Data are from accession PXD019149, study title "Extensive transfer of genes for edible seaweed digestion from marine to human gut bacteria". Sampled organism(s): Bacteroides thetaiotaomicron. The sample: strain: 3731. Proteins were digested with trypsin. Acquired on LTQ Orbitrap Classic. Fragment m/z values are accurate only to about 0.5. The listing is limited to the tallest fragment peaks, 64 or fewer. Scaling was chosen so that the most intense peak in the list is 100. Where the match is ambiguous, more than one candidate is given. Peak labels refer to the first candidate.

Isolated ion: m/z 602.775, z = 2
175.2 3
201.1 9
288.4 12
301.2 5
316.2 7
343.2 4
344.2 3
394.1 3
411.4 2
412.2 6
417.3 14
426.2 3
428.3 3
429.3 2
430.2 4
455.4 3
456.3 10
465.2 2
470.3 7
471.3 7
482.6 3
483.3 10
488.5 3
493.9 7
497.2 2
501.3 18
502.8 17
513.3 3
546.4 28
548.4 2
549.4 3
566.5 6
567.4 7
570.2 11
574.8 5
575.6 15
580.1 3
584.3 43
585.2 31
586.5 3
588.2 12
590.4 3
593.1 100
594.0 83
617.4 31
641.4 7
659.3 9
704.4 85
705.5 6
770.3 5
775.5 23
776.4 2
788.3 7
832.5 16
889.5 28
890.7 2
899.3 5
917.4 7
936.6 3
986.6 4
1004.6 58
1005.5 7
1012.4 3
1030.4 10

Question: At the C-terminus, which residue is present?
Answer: Arginine, i.e. R.

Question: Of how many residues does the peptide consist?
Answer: It contains 12 residues.

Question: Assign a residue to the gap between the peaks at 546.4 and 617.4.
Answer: The match is alanine (A): gap 71.0, residue mass 71.0.

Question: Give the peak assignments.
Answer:
| m/z | ion |
|---|---|
| 704.4 | y6 |
| 1004.6 | y10 |
| 617.4 | y5 |
| 546.4 | y4 |
| 889.5 | y9 |
| 775.5 | y7 |
| 501.3 | b6 |
| 502.8 | y10++ |
| 832.5 | y8 |
| 417.3 | y3 |
| 588.2 | b7 |
| 288.4 | y2 |
| 570.2 | b7-H2O |
| 483.3 | b6-H2O |
| 1030.4 | b11 |
| 659.3 | b8 |
| 201.1 | b2 |
| 567.4 | y11++ |
| 788.3 | b9 |
| 316.2 | b3 |
| 1005.5 | y10 iso1 |
| 641.4 | b8-H2O |
| 917.4 | b10 |
| 412.2 | b5-H2O |
| 705.5 | y6 iso1 |
| 899.3 | b10-H2O |
| 770.3 | b9-H2O |
| 430.2 | b5 |
| 986.6 | y10-H2O |
| 175.2 | y1 |
| 890.7 | y9 iso1 |
| 776.4 | y7 iso1 |

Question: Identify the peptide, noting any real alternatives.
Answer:
#1 AEDGGASAEELR, secure

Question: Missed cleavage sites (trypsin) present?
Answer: Count: 0.